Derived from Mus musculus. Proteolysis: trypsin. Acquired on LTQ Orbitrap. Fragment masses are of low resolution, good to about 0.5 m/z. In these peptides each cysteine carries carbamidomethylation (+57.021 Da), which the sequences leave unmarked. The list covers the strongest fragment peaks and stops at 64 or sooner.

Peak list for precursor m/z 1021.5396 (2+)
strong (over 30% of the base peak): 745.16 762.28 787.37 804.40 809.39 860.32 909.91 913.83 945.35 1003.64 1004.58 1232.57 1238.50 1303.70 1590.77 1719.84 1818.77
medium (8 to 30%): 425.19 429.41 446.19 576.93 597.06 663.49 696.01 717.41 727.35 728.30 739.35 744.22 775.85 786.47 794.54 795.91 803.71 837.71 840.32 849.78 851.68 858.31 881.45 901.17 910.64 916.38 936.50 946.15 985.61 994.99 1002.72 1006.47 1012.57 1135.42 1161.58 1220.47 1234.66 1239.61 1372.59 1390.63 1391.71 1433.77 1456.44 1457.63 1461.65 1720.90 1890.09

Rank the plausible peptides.
1. SQGAIQGR[Label:13C(6)]PPYAASAEEVAK[Label:13C(6)], 0.99

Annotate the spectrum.
b14++ at 696.01; y7 at 739.35; b8-H2O at 786.47; b8-NH3 at 787.37; b16++ at 795.91; b8 at 804.40; b17++ at 860.32; y9 at 881.45; b18++ at 909.91; y18++ at 913.83; b19++ at 945.35; precursor-H2O++ at 1012.57; b11 at 1161.58; y12-H2O at 1220.47; b12 at 1232.57; y12 at 1238.50; y12 isotope at 1239.61; b13 at 1303.70; b14-H2O at 1372.59; b14 at 1390.63; b14 isotope at 1391.71; y14 at 1457.63; b15 at 1461.65; b16 at 1590.77; b17 at 1719.84; b17 isotope at 1720.90; b18 at 1818.77; b19 at 1890.09

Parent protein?
Constitutive coactivator of PPAR-gamma-like protein 1 (FAM120A, Q6A0A9), residues 1008 to 1027.

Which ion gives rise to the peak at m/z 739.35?
It is y7 at m/z 739.35: the last 7 residues (SAEEVAK), charge 1+.

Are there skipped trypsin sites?
None were missed.

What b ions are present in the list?
b8, b11, b12, b13, b14, b15, b16, b17, b18 and b19.